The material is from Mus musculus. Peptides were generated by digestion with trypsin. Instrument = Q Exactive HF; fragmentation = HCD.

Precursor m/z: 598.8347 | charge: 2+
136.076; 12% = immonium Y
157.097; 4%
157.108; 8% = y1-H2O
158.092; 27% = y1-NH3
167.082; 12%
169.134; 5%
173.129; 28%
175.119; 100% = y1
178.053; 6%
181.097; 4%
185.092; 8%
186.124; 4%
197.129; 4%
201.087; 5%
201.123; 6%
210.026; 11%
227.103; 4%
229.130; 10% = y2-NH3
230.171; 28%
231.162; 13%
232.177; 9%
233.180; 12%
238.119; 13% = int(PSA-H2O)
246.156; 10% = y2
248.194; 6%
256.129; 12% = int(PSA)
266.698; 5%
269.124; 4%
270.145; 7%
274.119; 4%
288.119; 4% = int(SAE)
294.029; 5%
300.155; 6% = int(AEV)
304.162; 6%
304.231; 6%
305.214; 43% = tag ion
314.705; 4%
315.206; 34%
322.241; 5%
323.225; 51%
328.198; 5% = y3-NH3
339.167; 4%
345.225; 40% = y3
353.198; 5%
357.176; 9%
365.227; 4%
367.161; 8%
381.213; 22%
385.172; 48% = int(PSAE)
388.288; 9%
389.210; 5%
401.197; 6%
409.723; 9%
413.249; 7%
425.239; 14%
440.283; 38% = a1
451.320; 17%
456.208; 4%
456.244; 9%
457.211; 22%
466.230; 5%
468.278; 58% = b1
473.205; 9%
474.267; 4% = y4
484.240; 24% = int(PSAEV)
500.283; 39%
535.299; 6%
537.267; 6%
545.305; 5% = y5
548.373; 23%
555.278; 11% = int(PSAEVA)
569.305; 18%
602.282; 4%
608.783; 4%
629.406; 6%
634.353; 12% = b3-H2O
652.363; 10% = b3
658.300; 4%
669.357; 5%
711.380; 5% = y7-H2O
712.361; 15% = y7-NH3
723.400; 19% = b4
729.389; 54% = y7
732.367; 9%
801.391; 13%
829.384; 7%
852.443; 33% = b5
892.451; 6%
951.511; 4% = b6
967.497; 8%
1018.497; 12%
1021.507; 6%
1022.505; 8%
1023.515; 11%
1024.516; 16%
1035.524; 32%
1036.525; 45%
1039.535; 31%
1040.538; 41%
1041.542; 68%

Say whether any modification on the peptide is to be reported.
Yes. To report: a TMTpro tag on the N-terminus.

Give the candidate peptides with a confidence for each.
1. [+304.2071]-YPSAEVAR - 99%

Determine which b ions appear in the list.
b1, b3, b4, b5 and b6.

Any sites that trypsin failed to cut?
None present.

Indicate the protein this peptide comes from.
Methyl-CpG-binding domain protein 4 (Mbd4, Q9Z2D7), residues 459 to 466.

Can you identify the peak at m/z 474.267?
Peak at m/z 474.267, assigned y4: the last 4 residues (EVAR), charge 1+.